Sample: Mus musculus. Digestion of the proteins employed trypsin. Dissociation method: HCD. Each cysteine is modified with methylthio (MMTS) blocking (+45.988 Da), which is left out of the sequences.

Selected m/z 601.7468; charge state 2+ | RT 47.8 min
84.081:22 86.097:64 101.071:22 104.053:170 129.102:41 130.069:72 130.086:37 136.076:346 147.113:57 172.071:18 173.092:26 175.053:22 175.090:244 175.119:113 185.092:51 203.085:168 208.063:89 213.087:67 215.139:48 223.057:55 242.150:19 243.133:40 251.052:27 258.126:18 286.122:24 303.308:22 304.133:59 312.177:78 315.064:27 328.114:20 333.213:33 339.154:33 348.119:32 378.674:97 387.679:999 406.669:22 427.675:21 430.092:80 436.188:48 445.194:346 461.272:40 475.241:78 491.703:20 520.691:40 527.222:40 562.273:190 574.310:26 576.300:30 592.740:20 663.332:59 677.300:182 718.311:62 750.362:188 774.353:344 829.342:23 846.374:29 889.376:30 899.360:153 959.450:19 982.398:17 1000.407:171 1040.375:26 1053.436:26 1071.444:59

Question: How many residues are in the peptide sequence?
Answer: 11 residues long.

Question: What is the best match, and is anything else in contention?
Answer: MATCSSDQSVK [99%]

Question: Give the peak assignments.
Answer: 147.11 y1 +K, 333.21 y3 +SV, 461.27 y4 +Q, 576.30 y5 +D, 663.33 y6 +S, 750.36 y7 +S, 899.36 y8 +C, 1000.41 y9 +T, 1071.44 y10 +A, 203.09 b2 +MA, 304.13 b3 +T, 129.10 y1-H2O, 130.09 y1-NH3, 982.40 y9-H2O, 491.70 y9-H2O²⁺, 1053.44 y10-H2O, 527.22 y10-H2O²⁺, 286.12 b3-H2O, 175.09 a2, 592.74 precursor-H2O²⁺, 84.08 imm K-NH3, 101.07 imm Q, 104.05 imm M